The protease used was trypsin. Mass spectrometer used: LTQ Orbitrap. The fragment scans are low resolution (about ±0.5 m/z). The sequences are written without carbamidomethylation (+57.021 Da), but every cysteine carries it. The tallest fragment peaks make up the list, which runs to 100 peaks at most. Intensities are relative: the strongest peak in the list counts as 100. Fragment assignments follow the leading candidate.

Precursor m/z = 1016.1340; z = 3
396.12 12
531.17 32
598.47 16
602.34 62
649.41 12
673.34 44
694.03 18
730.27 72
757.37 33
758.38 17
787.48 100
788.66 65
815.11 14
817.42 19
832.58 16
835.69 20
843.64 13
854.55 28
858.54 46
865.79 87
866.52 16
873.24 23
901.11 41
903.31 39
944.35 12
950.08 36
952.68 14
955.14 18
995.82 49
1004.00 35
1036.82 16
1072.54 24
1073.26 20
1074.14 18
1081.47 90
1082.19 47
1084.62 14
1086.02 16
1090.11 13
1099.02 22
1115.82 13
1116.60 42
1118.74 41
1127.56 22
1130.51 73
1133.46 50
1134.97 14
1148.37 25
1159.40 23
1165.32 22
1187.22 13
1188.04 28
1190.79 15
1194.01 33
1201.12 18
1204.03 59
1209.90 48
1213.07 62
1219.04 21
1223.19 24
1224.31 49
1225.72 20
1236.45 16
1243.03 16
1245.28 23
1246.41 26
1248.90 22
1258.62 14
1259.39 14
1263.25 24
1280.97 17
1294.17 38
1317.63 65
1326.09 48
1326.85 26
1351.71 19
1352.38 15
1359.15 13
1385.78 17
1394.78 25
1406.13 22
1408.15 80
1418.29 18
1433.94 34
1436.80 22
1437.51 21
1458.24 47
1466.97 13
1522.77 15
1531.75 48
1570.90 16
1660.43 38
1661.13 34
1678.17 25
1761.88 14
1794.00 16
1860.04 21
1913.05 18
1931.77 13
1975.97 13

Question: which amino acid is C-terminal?
That is arginine (R).

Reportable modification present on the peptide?
Yes, this peptide has phosphorylation on S1.

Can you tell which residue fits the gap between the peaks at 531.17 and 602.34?
The distance between the peaks is 71.17, which fits the residue mass of alanine (A), 71.04.

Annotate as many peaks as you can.
  787.48 y9
  1081.47 b21-H3PO4++
  865.79 y18++
  1408.15 b28++
  1130.51 b21++
  730.27 y8
  788.66 y9 13C
  1317.63 b12
  1213.07 y25++
  602.34 y6
  1133.46 b10
  1326.09 y27++
  1531.75 b14
  1209.90 b25-H3PO4++
  858.54 y10
  673.34 y7
  1116.60 y12
  901.11 y19++
  1294.17 b26++
  531.17 y5
  1223.19 b24++
  1245.28 b26-H3PO4++
  1159.40 b22++
  1436.80 b29++
  817.42 b16-H3PO4++
  1351.71 b27++
  694.03 y15++
  1086.02 b20-H2O++
  866.52 b16++
  1761.88 b17-H3PO4
  1258.62 b25++
  815.11 y17++
  1359.15 b28-H3PO4++
  396.12 b3

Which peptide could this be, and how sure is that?
1) S(+79.97)VEPEPEGDILATLEAQAEEAGGAAADLGR: 0.99

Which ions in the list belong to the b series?
b3, b10, b12, b14, b16, b21, b22, b24, b25, b26, b27, b28 and b29.

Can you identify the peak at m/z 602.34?
The peak at m/z 602.34 is the ion y6, which here means the last 6 residues (AADLGR), charge 1+.

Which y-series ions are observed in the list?
y5, y6, y7, y8, y9, y10, y12, y15, y17, y18, y19, y25 and y27.

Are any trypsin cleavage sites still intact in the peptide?
Missed sites: 0.